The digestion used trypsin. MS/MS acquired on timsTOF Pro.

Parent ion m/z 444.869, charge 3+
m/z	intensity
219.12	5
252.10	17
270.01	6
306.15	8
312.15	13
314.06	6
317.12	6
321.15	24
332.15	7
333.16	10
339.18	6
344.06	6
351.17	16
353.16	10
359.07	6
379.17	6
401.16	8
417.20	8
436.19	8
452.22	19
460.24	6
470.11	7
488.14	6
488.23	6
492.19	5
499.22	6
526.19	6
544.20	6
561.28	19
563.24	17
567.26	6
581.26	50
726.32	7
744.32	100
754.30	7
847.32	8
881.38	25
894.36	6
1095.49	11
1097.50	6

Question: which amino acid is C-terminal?
R (arginine).

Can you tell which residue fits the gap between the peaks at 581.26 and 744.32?
Gap: 163.06 | Match: tyrosine (Y) | Residue mass: 163.06

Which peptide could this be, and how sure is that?
THNVHYENYR (confidence 99%)

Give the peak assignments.
581.26 y4
744.32 y5
353.16 b3
452.22 b4
881.38 b7
321.15 y2-NH3
563.24 y4-H2O
726.32 y5-H2O
252.10 internal-HN
351.17 internal-HNV
488.23 internal-HNVH

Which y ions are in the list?
y4 and y5.

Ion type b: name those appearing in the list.
b3, b4 and b7.